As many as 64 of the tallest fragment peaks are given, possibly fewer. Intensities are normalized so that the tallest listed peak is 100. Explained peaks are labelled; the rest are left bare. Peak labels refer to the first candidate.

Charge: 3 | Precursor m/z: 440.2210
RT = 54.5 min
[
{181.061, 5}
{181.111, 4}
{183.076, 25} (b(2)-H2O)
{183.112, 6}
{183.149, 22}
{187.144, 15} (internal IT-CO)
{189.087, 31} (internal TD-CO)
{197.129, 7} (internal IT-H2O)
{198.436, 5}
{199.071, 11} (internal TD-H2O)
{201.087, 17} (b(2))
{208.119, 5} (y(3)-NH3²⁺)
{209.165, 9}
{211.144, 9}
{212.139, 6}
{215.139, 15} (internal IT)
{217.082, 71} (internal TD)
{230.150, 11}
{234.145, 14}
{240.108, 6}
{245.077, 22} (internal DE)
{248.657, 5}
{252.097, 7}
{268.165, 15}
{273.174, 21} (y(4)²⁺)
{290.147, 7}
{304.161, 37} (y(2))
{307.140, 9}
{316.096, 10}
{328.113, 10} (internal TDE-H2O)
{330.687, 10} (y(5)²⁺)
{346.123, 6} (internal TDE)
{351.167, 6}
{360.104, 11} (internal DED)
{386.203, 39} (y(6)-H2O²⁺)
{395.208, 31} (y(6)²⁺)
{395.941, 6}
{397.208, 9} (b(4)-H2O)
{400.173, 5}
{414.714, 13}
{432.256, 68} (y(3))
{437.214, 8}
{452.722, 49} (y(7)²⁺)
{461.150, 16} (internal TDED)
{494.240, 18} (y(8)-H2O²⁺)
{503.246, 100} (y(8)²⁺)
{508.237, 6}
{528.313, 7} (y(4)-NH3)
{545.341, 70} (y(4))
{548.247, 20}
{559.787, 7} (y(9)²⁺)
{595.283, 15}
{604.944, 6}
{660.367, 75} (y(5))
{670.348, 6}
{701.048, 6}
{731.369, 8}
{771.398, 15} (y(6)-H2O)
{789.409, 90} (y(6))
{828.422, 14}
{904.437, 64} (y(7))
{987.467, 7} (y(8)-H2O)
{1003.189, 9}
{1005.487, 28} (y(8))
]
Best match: EAITDEDLKER, confident, 99%
Molecular formula: C54H91N15O23
Bonds covered: 8 of 10
Protein match: Ribonuclease R (rnr, Q8KF23)
Taxon: Chlorobaculum tepidum
Neutral mass: 1317.641 Da
Order not shown by the fragments: E1-A2, E10-R11

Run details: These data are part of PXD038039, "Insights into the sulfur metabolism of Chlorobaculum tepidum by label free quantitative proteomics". Organism of origin: Chlorobaculum tepidum TLS. Recorded for this sample: material: whole cell lysate; time: 40 hours post incubation. Enzymatic digestion was performed using trypsin. The fragmentation method was HCD.